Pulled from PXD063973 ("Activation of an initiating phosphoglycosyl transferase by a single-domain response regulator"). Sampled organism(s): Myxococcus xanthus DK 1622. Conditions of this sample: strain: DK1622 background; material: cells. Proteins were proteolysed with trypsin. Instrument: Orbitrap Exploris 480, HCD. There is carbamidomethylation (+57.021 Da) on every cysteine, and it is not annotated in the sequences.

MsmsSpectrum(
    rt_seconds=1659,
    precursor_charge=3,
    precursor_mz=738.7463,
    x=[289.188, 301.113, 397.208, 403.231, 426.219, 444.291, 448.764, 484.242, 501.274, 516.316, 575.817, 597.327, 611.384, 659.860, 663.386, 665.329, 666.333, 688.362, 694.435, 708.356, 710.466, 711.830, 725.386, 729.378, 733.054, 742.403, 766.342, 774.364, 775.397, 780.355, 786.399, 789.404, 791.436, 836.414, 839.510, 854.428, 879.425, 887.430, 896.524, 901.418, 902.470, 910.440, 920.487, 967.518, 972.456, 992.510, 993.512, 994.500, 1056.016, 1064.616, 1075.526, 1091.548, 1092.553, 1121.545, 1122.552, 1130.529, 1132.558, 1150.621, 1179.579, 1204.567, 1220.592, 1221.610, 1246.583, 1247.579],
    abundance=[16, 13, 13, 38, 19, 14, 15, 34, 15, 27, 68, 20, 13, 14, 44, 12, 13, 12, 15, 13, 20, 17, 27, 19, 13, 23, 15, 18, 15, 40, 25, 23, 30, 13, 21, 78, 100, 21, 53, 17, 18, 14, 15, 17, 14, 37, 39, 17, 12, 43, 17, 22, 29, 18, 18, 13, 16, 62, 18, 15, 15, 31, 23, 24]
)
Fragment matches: 575.817 (y10 2+); 1150.621 (y10); 896.524 (b8); 1064.616 (b10); 403.231 (y7-H2O 2+); 839.510 (b7); 710.466 (b6); 448.764 (b8 2+); 694.435 (y6); 659.860 (y12 2+); 444.291 (y4); 611.384 (b5); 688.362 (y13 2+)
First choice: RLEVLVEGPAPETEHLLVGR (strong, 90%)
Modified residues: none; Chemical formula: C98H164N28O30; Protein match: Ribosomal protein uS12 methylthiotransferase RimO (rimO, Q1DC90); Residues: 382-401
Likely also present: LGEHNIDVLEGNEQFINAAK (3+), giving 289.188 (y3); 516.316 (y5); 663.386 (y6); 920.487 (y8); 1091.548 (y10); 1220.592 (y11)